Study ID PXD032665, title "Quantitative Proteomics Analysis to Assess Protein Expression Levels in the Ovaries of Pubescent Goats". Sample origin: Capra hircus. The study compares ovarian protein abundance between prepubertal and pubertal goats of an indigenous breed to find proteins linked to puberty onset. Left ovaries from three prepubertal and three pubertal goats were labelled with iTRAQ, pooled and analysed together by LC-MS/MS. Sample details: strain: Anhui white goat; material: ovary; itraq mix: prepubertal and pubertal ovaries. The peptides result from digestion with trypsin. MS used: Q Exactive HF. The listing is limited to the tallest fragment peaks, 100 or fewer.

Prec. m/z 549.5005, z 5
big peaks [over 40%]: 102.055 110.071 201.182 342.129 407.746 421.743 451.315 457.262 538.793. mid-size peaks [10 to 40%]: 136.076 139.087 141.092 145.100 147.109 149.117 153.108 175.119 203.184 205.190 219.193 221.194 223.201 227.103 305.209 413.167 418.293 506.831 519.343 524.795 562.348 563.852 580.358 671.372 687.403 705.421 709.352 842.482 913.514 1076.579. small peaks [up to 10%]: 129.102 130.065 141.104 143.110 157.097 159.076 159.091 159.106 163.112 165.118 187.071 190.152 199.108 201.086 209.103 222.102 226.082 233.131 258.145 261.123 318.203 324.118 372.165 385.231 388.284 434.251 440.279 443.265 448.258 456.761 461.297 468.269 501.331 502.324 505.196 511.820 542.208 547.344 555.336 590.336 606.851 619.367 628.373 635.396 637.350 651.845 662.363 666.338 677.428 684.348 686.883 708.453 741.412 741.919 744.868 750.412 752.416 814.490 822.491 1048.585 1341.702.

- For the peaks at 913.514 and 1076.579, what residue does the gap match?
  The separation is 163.065, consistent with tyrosine (Y) at residue mass 163.063.

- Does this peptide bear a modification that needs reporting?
  Yes. To report: an iTRAQ 8-plex tag on the N-terminus, an iTRAQ 8-plex tag on K13 and an iTRAQ 8-plex tag on K15.

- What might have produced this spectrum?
  (itraq8)-LTWHAYPEDAENK(itraq8)EK(itraq8)
Certainty: almost certain, 99%
Next best: none close

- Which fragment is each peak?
    102.055 imm(E)
  110.071 imm(H)
  136.076 imm(Y)
  159.076 internal DA-CO
  159.091 imm(W)
  187.071 internal DA
  199.108 internal PE-CO
  201.086 internal AE
  209.103 internal HA
  227.103 internal PE
  261.123 internal YP
  305.209 whole tag
  324.118 internal PED-H2O
  342.129 internal PED
  372.165 internal HAY
  413.167 internal PEDA
  418.293 b1
  421.743 b4^2+
  448.258 b5-H2O^2+
  451.315 y1
  457.262 b5^2+
  501.331 b2-H2O
  506.831 y3^2+
  519.343 b2
  538.793 b6^2+
  542.208 internal PEDAE
  555.336 y4-NH3^2+
  562.348 y2-H2O
  563.852 y4^2+
  580.358 y2
  619.367 y5-H2O^2+
  628.373 y5^2+
  651.845 b8^2+
  677.428 a3
  687.403 b3-H2O
  705.421 b3
  709.352 b9^2+
  744.868 b10^2+
  814.490 a4
  842.482 b4
  913.514 b5
  1048.585 a6
  1076.579 b6

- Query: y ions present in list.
  y1, y2, y3, y4 and y5.